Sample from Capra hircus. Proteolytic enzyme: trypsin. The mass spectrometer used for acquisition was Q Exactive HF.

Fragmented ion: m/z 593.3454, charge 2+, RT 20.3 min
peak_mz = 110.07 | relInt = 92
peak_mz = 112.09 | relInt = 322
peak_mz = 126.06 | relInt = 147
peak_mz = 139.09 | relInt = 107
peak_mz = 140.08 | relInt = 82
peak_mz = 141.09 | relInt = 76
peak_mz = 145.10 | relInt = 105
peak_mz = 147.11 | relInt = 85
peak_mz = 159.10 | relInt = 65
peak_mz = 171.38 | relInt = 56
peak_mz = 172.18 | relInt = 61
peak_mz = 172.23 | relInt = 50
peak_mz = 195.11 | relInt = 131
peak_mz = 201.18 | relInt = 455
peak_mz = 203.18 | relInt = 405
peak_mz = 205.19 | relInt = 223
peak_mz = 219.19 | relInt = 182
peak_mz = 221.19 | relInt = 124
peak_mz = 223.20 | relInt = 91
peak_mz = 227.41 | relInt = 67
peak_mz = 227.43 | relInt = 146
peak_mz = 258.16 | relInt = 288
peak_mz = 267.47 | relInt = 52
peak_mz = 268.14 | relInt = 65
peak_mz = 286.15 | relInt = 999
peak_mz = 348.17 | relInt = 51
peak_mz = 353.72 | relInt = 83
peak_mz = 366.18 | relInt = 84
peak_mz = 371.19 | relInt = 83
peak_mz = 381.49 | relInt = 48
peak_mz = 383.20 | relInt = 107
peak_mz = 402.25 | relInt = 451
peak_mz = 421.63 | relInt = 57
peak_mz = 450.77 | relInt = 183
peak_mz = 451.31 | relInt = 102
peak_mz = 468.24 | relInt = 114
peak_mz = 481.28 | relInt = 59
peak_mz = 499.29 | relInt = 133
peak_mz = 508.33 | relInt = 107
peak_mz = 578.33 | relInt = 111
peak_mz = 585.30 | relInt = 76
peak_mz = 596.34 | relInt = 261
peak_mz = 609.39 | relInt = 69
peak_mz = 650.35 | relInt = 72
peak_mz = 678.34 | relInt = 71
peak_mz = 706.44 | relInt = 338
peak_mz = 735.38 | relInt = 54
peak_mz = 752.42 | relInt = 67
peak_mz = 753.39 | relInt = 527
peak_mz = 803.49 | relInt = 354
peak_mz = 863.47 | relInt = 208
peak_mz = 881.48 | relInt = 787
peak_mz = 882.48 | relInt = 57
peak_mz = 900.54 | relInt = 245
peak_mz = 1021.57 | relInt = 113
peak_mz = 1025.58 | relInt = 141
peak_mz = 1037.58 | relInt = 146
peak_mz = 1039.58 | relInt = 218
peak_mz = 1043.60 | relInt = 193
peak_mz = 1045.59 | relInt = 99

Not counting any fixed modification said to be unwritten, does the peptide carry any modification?
Yes, specifically acetylation on the N-terminus and an iTRAQ 8-plex tag on K8.

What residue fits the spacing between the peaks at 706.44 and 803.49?
The spacing of 97.05 matches proline (P), whose residue mass is 97.05.

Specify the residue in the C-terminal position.
Lysine [K].

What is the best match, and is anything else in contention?
1) (+42.01)-SRPPPTGK(+304.21) (prob. 0.98)

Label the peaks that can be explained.
609.39 -> y3, 706.44 -> y4, 353.72 -> y4^2+, 803.49 -> y5, 402.25 -> y5^2+, 900.54 -> y6, 450.77 -> y6^2+, 286.15 -> b2, 383.20 -> b3, 268.14 -> b2-H2O, 366.18 -> b3-NH3, 258.16 -> a2, 112.09 -> immonium R-NH3